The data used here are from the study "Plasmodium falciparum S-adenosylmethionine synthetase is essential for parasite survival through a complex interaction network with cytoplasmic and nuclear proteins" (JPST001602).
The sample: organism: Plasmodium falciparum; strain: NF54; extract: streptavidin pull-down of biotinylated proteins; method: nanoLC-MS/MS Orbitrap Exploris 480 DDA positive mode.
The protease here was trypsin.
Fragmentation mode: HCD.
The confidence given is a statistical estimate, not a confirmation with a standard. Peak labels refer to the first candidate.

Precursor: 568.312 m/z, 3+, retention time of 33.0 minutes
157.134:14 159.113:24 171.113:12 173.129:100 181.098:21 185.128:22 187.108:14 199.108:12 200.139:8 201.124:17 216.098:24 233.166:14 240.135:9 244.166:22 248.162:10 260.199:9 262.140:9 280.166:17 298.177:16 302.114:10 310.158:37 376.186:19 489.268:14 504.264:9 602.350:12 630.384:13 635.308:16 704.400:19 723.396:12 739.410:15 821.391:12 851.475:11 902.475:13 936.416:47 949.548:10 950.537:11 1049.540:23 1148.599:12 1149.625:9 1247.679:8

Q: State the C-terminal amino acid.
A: That is lysine (K).

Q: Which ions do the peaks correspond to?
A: [(262.140, "y2 +DK"), (376.186, "y3 +N"), (489.268, "y4 +I"), (602.350, "y5 +I"), (739.410, "y6 +H"), (902.475, "y7 +Y"), (1049.540, "y8 +F"), (1148.599, "y9 +V"), (1247.679, "y10 +V"), (723.396, "y12^2+ +PT"), (240.135, "b2-H2O"), (280.166, "PTV-H2O internal"), (298.177, "PTV internal")]

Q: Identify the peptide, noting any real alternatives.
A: (+42.01)-SKPTVVFYHIINDK
Posterior probability: 0.95

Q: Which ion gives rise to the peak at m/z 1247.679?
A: m/z 1247.679 represents y10, namely the last 10 residues (VVFYHIINDK), charge 1+.

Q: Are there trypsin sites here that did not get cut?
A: No site was missed.

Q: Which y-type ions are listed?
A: y2, y3, y4, y5, y6, y7, y8, y9, y10 and y12.